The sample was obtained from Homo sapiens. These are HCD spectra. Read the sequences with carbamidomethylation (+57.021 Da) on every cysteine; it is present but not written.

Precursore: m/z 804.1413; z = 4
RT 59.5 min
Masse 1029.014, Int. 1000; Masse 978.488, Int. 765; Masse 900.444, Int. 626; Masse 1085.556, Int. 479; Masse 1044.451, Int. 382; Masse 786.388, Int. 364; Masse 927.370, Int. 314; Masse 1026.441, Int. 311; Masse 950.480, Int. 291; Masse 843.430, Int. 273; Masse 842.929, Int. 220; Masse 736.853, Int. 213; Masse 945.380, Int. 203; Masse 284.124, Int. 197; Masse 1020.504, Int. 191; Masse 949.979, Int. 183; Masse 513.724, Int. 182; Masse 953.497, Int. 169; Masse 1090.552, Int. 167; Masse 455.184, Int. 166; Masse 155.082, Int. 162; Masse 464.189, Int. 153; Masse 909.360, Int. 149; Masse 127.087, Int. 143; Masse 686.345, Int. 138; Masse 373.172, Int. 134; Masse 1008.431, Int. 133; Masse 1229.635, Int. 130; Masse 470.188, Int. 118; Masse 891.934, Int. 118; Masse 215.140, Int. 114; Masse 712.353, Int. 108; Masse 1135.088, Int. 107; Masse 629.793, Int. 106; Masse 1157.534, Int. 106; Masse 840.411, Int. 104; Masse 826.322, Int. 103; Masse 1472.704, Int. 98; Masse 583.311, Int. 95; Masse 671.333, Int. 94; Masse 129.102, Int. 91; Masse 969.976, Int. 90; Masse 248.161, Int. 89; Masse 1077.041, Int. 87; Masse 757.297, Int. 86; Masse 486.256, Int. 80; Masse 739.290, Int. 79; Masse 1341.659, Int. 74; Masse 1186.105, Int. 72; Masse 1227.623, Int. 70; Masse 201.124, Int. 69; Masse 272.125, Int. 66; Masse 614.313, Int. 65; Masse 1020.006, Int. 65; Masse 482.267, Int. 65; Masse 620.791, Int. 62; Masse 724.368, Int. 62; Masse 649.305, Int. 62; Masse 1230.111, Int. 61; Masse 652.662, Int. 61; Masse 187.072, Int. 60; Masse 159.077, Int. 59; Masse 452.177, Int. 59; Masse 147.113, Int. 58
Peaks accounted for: y1 (147.113) | y2 (248.161) | y4 (482.267) | y5 (583.311) | y6 (712.353) | y7 (840.411) | y8 (953.497) | y9 (1090.552) | y10 (1227.623) | y10^2+ (614.313) | y11 (1341.659) | y11^2+ (671.333) | y12 (1472.704) | y12^2+ (736.853) | y13^2+ (786.388) | y14^2+ (842.929) | y15^2+ (900.444) | y16^2+ (949.979) | y17^2+ (978.488) | y17^3+ (652.662) | y18^2+ (1029.014) | y18^3+ (686.345) | y19^2+ (1085.556) | y20^2+ (1135.088) | y28^3+ (1020.504) | b2 (155.082) | b3 (284.124) | b5 (470.188) | b8 (757.297) | b10 (945.380) | b11 (1044.451) | b12 (1157.534) | y1-18 (129.102) | y15-17^2+ (891.934) | y17-17^2+ (969.976) | y18-18^2+ (1020.006) | y19-17^2+ (1077.041) | b5-18 (452.177) | b8-18 (739.290) | b9-18 (826.322) | b10-18 (927.370) | b11-18 (1026.441) | a2 (127.087) | GT internal (159.077) | EG internal (187.072) | TV internal (201.124) | IT internal (215.140) | GVD internal (272.125) | TGVD internal (373.172) | y14^2+ 13C (843.430) | y16^2+ 13C (950.480)
Proposed peptides:
  GPEGEGTESTVITGVDIVMNHHLQETSFTK [0.98]
Formula: C137H217N37O50S; Error: +2.0 ppm; Matched intensity: 87%; Bond coverage: 23 of 29; From protein: Translationally-controlled tumor protein (TPT1, P13693); Order not fixed by the main ion series: G1-P2, G4-E5, G6-E8, S9-T10, S27-F28